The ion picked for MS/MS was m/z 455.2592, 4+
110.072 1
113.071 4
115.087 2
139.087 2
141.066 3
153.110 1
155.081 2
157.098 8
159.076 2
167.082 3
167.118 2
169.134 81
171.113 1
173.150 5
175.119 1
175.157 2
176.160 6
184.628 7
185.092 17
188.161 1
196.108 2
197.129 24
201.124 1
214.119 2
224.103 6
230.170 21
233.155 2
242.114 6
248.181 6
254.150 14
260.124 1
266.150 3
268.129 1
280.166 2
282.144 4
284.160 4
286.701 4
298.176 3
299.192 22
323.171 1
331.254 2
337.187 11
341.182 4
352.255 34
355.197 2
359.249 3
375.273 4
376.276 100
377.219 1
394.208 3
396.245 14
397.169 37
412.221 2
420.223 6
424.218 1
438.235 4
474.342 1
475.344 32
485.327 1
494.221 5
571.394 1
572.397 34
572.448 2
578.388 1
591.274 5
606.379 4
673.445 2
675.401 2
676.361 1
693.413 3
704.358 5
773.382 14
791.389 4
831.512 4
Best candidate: [+229.1629]-S[+79.9663]PPLSPVGTTPVK[+229.1629]
Chance of being right: 99%
Formula: C74[13C]8H139N16[15N]2O25P | Measured neutral mass: 1817.008 Da
Peak annotations:
y1 376.276
y2 475.344
y3 572.397
y3++ 286.701
y4 673.445
y6 831.512
b1 397.169
b2 494.221
b3 591.274
b4 704.358
b5 791.389
y1-NH3 359.249
b2-H3PO4 396.245
b4-H3PO4 606.379
b5-H3PO4 693.413
b5-H2O 773.382
a4 676.361
int GT-H2O 141.066
int VG 157.098
int GT 159.076
int SP-H2O 167.082
int PV-CO 169.134
int SP 185.092
int PV 197.129
int LS 201.124
int GTT-H2O 242.114
int PVG 254.150
int GTT 260.124
int SPV-H2O 266.150
int PLS-H2O 280.166
int SPV 284.160
int PLS 298.176
int SPVG 341.182
int PVGT 355.197
tag ion 230.170

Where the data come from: The biological material was derived from Homo sapiens. Recorded for this sample: strain: MCF-7; material: cells; mixed conditions: estrogen; estrogen plus rapamycin. Recorded on Q Exactive.